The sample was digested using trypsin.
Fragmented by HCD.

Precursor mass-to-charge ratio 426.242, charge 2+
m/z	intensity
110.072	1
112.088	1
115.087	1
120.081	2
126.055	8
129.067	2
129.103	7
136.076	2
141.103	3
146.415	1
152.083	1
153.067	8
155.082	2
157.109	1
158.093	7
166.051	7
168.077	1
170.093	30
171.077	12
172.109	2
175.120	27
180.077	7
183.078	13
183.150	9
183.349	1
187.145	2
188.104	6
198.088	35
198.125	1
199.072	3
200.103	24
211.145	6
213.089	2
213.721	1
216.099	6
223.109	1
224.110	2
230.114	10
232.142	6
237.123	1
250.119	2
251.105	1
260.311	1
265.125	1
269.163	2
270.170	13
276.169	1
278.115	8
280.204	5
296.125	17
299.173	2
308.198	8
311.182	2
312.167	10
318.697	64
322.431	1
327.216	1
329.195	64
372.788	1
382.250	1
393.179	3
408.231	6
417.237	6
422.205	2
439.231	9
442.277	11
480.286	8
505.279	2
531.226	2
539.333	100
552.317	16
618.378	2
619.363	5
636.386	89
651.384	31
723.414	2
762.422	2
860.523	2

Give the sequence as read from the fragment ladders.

At charge 2+, a precursor m/z of 426.242 gives a neutral mass of 850.469 Da.

y ladder (C-terminus first), start = water + proton (19.018):
y1 175.120: +156.102 = R
y2 232.142: +57.022 = G
y3 329.195: +97.053 = P
y4 442.277: +113.082 = L/I
y5 539.333: +97.056 = P
y6 636.386: +97.053 = P
y7 723.414: +87.028 = S
Remaining mass between the last y ion and MH+: 128.06 = Q

The matched peptide reads QSPPLPGR and has a calculated mass of 850.466 Da. The mass differences alone cannot distinguish L from I.

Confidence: 99%
Fragment ions: 112.09 imm R-NH3 | 155.08 int. PG | 157.11 y1-H2O | 158.09 y1-NH3 | 175.12 y1 | 183.15 int. PL-CO | 188.10 a2 | 198.09 b2-H2O | 199.07 b2-NH3 | 211.15 int. PL | 216.10 b2 | 232.14 y2 | 270.17 y5^2 | 296.13 b3-NH3 | 308.20 int. PPL | 311.18 y3-H2O | 312.17 y3-NH3 | 318.70 y6^2 | 329.20 y3 | 393.18 b4-NH3 | 417.24 precursor-H2O^2 | 442.28 y4 | 505.28 b5-H2O | 539.33 y5 | 619.36 y6-NH3 | 636.39 y6 | 723.41 y7